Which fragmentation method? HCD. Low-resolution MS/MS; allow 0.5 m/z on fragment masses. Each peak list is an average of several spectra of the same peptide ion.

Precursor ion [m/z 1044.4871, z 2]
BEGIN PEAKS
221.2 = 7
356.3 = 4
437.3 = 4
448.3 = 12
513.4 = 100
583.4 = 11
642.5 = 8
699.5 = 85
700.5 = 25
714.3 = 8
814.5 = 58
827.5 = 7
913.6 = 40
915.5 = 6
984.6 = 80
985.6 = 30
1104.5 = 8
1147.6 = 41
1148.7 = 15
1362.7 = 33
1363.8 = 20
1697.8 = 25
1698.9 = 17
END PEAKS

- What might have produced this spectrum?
  AGVYGYDTNYAVDGEPGALR
Confidence: 0.99

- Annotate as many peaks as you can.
  * 448.3 = b5
* 513.4 = y5
* 583.4 = a6
* 642.5 = y6
* 699.5 = y7
* 700.5 = y7 isotope
* 814.5 = y8
* 827.5 = b8
* 913.6 = y9
* 984.6 = y10
* 985.6 = y10 isotope
* 1104.5 = b10
* 1147.6 = y11
* 1148.7 = y11 isotope
* 1362.7 = y13
* 1363.8 = y13 isotope
* 1697.8 = y16
* 1698.9 = y16 isotope

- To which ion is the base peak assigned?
  m/z 513.4 is labelled y5, which refers to the last 5 residues (PGALR), charge 1+.